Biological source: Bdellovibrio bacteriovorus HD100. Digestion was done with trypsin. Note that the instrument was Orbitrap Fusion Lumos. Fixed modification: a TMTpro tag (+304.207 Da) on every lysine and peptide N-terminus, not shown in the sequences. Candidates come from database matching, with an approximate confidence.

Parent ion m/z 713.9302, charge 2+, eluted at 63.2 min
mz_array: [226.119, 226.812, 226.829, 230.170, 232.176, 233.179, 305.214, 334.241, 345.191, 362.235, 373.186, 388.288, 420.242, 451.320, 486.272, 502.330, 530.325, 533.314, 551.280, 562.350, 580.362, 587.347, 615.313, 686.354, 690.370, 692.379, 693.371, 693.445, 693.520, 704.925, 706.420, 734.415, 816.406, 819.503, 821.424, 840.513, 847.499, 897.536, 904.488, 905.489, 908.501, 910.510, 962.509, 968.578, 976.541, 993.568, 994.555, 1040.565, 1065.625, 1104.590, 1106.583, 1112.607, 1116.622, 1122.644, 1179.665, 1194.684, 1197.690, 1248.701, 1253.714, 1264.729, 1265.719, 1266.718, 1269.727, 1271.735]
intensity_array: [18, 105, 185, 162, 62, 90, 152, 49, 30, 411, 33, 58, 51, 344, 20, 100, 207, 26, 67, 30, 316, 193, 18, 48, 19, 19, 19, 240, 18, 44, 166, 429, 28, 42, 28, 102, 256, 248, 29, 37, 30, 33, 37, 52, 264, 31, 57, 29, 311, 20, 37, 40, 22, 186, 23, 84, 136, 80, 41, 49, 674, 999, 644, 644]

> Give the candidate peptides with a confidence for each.
GPAGFIEK
Reliability: very high, 99%
Lower-ranked matches: n/a

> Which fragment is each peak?
451.32	y1
580.36	y2
693.45	y3
840.51	y4
897.54	y5
968.58	y6
1065.63	y7
533.31	y7++
362.24	b1
530.33	b3
587.35	b4
734.42	b5
847.50	b6
976.54	b7
562.35	y2-H2O
334.24	a1
502.33	a3
706.42	a5
819.50	a6
704.93	precursor-H2O++
226.12	int(PAG)
373.19	int(PAGF)
486.27	int(PAGFI)
615.31	int(PAGFIE)
305.21	cleaved tag

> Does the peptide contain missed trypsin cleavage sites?
Zero.

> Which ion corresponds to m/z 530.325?
The signal at m/z 530.325 is annotated b3: the first 3 residues (GPA), charge 1+.

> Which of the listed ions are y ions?
y1, y2, y3, y4, y5, y6 and y7.